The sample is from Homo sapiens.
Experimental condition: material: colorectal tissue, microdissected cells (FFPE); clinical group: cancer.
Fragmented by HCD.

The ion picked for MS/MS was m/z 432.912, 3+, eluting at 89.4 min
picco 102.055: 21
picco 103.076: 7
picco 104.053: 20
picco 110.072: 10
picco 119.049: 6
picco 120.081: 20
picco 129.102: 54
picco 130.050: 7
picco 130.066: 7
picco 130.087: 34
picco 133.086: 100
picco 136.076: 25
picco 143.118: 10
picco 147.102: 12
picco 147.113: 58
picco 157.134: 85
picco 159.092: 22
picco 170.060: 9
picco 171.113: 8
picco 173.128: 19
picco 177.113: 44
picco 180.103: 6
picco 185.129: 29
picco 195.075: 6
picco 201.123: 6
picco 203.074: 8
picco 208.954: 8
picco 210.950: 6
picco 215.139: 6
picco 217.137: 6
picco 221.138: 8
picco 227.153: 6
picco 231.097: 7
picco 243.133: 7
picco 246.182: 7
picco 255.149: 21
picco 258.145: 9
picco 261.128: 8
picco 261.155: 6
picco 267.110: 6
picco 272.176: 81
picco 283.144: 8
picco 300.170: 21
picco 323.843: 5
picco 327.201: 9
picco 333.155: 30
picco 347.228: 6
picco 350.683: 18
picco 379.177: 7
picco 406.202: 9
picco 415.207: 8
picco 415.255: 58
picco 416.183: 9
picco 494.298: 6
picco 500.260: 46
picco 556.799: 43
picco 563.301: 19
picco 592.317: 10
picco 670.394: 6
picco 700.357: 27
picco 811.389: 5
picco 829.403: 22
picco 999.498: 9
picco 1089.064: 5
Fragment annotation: 147.11 y1; 246.18 y2; 347.23 y3; 563.30 y5; 700.36 y6; 350.68 y6 2+; 829.40 y7; 415.21 y7 2+; 999.50 y9; 500.26 y9 2+; 556.80 y10 2+; 592.32 y11 2+; 185.13 b2; 129.10 y1-H2O; 130.09 y1-NH3; 811.39 y7-H2O; 406.20 y7-H2O 2+; 157.13 a2; 102.06 E immonium; 110.07 H immonium
Assignment: LALGLEHSETVK
Probability: 0.99
Modifications: none; Chemical formula: C57H97N15O19; Intensity explained: 43%; Protein match: Thioredoxin domain-containing protein 5 (TXNDC5, Q8NBS9); Residues: 230-241; Protein's organism: Homo sapiens; Measured neutral mass: 1295.714 Da; Stretches of unproven order: G4-L5, S8-E9